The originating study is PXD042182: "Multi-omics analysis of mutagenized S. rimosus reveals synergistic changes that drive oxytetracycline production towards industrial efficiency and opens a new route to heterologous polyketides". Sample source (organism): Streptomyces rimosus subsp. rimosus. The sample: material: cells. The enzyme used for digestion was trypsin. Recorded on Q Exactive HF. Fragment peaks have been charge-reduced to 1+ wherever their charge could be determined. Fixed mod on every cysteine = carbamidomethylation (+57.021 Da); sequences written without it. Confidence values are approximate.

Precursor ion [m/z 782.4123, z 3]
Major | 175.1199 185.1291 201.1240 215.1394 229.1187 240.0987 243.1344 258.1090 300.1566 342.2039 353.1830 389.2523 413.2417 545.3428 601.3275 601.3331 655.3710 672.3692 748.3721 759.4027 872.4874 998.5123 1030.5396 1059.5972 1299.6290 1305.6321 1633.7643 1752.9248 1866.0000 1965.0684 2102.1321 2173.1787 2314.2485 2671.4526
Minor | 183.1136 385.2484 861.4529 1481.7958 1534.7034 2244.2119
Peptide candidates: {"ALDILELFLDGDGTLSAPDITR": "firm"}
Modifications: none; Chemical formula: C104H169N25O36; From protein: Pectin degradation repressor protein KdgR (kdgR2, A0ABY3ZBB6); Species: Streptomyces rimosus; Residues whose order the peaks leave open: A1-L2, L5-E6, L7-T14, P18-D19, I20-T21
Fragment ions: {"175.1199": "y1", "183.1136": "internal-LS-H2O", "185.1291": "b2", "201.1240": "internal-LS", "215.1394": "internal-TL", "229.1187": "internal-LD", "243.1344": "internal-LE", "300.1566": "b3", "342.2039": "internal-LDI", "385.2484": "a4", "389.2523": "y3", "413.2417": "b4", "601.3331": "y5", "655.3710": "b6", "672.3692": "y6", "759.4027": "y7", "872.4874": "y8", "1299.6290": "y13-H2O"}